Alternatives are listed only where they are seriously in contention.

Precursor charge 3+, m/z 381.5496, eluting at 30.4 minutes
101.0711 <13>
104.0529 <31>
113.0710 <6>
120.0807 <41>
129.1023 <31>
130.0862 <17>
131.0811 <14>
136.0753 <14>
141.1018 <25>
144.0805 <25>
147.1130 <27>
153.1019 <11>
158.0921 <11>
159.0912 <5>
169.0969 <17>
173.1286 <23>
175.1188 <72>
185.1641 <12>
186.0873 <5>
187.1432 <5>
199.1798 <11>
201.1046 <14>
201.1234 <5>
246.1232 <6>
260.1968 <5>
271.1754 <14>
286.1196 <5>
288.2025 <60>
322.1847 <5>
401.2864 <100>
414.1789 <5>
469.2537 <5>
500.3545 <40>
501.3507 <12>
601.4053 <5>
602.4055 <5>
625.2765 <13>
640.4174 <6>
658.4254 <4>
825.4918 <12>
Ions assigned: 401.2864 -> y3 | 175.1188 -> y1 | 288.2025 -> y2 | 500.3545 -> y4 | 104.0529 -> imm(M) | 141.1018 -> a2 | 173.1286 -> internal TV-28 | 169.0969 -> b2 | 271.1754 -> y2-17 | 625.2765 -> b7-18 | 101.0711 -> imm(Q) | 825.4918 -> y8-18 | 158.0921 -> y1-17 | 640.4174 -> y6-18 | 186.0873 -> internal GQ | 201.1234 -> internal TV | 286.1196 -> internal PMG | 414.1789 -> internal PMGQ | 601.4053 -> y5 | 658.4254 -> y6
Peptide: APMGQGTVLLR (99%)
Calculated monoisotopic mass: 1141.6278 Da | Mass error: -0.7 ppm | Explained intensity: 63% | Bonds covered: 7 of 10 | Order not shown by the fragments: A1-P2, M3-Q5

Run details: The sample under study is from Prorocentrum donghaiense. Conditions of this sample: material: cells (field phytoplankton); setting: coastal sea, dinoflagellate bloom area; extract: tryptic peptides, high-pH reversed-phase fraction. Proteins were cut into peptides with trypsin. Instrument: Q Exactive HF (fragmentation by HCD).